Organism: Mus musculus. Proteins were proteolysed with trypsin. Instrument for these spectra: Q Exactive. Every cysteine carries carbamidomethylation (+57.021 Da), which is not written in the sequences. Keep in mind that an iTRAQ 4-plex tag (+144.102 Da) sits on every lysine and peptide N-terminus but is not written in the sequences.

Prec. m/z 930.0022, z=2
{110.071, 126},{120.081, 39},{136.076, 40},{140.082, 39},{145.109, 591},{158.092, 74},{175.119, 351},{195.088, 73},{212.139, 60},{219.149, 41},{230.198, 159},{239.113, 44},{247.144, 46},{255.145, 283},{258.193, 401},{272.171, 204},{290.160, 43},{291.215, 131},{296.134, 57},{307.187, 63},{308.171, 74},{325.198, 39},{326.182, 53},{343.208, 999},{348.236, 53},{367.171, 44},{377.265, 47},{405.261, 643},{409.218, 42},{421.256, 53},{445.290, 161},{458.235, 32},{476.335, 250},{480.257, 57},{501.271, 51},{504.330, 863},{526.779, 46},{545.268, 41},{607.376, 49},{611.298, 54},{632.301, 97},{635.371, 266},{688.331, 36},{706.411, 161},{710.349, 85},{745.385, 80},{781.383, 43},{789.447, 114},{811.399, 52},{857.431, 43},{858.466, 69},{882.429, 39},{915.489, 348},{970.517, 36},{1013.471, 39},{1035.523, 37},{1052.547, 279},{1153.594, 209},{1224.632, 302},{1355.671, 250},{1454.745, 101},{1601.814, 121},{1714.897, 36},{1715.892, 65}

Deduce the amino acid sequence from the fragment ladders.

The 2+ precursor at m/z 930.0022 corresponds to a neutral mass of 1857.990 Da.

The y-ion series, read from the C-terminus, with a start of 19.018 (water plus a proton):
y1 175.119: +156.101 = R
y2 272.171: +97.052 = P
y3 343.208: +71.037 = A
y4 458.235: +115.027 = D
y5 545.268: +87.033 = S
y6 632.301: +87.033 = S
y7 745.385: +113.084 = L/I
y8 858.466: +113.081 = L/I
y9 915.489: +57.023 = G
y10 1052.547: +137.058 = H
y11 1153.594: +101.047 = T
y12 1224.632: +71.038 = A
y13 1355.671: +131.039 = M
y14 1454.745: +99.074 = V
y15 1601.814: +147.069 = F
Delta (MH+ - last y): 257.18 = L/I with the terminal +144.10

b ions, from the N-terminus, starting at a proton (1.007):
b1 258.193: +257.186 = L/I with the terminal +144.10
b2 405.261: +147.068 = F
b3 504.330: +99.069 = V
b4 635.371: +131.041 = M
b5 706.411: +71.040 = A

The peptide comes out as IFVMATHGLLSSDAPR, calculated mass 1857.989 Da. The mass differences alone cannot distinguish L from I.

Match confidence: secure, 99%
Annotation: 175.119 y1, 272.171 y2, 343.208 y3, 458.235 y4, 545.268 y5, 632.301 y6, 745.385 y7, 858.466 y8, 915.489 y9, 1052.547 y10, 526.779 y10^2, 1153.594 y11, 1224.632 y12, 1355.671 y13, 1454.745 y14, 1601.814 y15, 258.193 b1, 405.261 b2, 504.330 b3, 635.371 b4, 706.411 b5, 501.271 b8^2, 158.092 y1-17, 255.145 y2-17, 325.198 y3-18, 326.182 y3-17, 1035.523 y10-17, 789.447 b6-18, 230.198 a1, 377.265 a2, 476.335 a3, 607.376 a4, 195.088 int. HG, 219.149 int. FV-28, 239.113 int. TH, 247.144 int. FV, 296.134 int. THG, 308.171 int. HGL, 367.171 int. ATHG, 409.218 int. THGL, 421.256 int. HGLL, 110.071 imm. H, 120.081 imm. F, 145.109 whole tag